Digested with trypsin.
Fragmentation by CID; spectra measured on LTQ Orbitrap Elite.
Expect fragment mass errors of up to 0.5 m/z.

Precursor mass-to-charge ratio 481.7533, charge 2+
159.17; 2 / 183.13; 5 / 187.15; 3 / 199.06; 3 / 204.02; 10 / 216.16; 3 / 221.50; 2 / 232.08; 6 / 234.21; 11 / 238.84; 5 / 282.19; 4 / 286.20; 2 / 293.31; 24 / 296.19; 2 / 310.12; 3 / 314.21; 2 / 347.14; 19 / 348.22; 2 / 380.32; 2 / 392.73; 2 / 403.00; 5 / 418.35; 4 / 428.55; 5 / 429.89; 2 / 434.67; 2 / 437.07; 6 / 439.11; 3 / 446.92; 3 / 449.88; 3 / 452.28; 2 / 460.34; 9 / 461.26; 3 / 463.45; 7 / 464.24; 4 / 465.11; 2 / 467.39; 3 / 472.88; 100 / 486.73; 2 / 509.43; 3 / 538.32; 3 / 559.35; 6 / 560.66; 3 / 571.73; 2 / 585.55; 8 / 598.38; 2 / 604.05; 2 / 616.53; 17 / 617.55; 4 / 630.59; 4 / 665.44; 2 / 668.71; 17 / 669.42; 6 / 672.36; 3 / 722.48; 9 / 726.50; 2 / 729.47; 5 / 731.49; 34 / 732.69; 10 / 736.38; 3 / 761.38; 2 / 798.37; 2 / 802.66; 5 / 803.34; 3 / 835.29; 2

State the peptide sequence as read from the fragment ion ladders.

Given a precursor m/z of 481.7533 and a charge of 2+, the neutral mass equals 961.492 Da.

Beginning at water plus a proton (19.018), read the y ions from the C-terminus:
y2 234.21: +215.19 = possibly K/Q + S, or N + T (order not shown)
y4 460.34: +226.13 = possibly E + P, or L/I + L/I (order not shown)
y5 559.35: +99.01 = V
y6 616.53: +57.18 = G
y7 731.49: +114.96 = D
y8 802.66: +71.17 = A
Last y ion to MH+: 159.84 = C(+57.02)

Take a proton (1.007) as the start and read the b series from the N-terminus:
b2 232.08: +231.07 = possibly A + C(+57.02) (order not shown)
b(n) 729.47: +497.39 = a gap of unknown composition
Subtract the last b ion from the whole peptide (MH+, less water): 215.02 = possibly K/Q + S, or N + T (order not shown)

From these steps alone: C(cam)ADGV<gap 226.13><gap 215.19>.

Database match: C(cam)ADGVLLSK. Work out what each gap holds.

226.13 = LL (calculated 226.168)
215.19 = SK (calculated 215.127)
The whole peptide comes to 961.490 Da, against 961.492 measured.

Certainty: very high
Peak identities: a2 at 204.02, y2-H2O at 216.16, b2 at 232.08, y2 at 234.21, b3 or y3 at 347.14, y4 at 460.34, y4 isotope at 461.26, prec-H2O 2+ at 472.88, y5 at 559.35, y6 at 616.53, y6 isotope at 617.55, b7 at 729.47, y7 at 731.49, b8-H2O at 798.37, y8 at 802.66